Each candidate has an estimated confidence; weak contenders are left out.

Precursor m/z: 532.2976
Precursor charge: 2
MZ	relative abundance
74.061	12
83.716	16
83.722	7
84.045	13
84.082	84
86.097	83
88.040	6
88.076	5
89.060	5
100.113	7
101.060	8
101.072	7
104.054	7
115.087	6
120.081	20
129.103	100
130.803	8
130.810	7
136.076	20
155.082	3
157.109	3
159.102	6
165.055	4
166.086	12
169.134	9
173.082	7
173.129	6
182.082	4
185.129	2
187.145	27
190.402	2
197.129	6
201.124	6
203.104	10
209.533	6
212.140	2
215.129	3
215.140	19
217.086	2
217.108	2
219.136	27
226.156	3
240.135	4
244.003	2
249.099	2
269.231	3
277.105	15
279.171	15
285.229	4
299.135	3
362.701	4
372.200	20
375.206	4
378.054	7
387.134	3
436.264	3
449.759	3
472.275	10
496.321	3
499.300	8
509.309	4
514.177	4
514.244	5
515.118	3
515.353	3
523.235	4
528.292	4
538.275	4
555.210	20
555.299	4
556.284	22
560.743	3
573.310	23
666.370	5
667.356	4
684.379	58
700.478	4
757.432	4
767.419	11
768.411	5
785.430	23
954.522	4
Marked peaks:
- 74.06: T immonium
- 84.05: Q-NH3 immonium
- 84.08: K-NH3 immonium
- 86.10: L/I immonium
- 101.07: Q immonium
- 120.08: F immonium
- 166.09: y1
- 279.17: y2
- 372.20: b3
- 449.76: b8²⁺
- 528.29: a5
- 538.28: b5-H2O
- 556.28: b5
- 666.37: b6-H2O
- 667.36: b6-NH3
- 684.38: b6
- 757.43: a7
- 767.42: b7-H2O
- 785.43: b7
Proposed peptides:
#1 RSQPSKTLF, 99%
Molecular formula: C47H78N14O14 | Calculated mass: 1062.5822 Da | Precursor error: -1.5 ppm | Explained intensity: 44% | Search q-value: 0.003 | Source protein: Nucleolin (NCL, P19338) | Taxon: Homo sapiens | Order not fixed by the main ion series: R1-Q3, P4-S5

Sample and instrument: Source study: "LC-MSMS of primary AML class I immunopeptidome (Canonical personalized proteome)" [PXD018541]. The material is from Homo sapiens. The sample: material: leukemic blasts; clinical group: acute myeloid leukemia; extract: MHC class I peptides. Digestion enzyme: none used. Instrument: Q Exactive HF.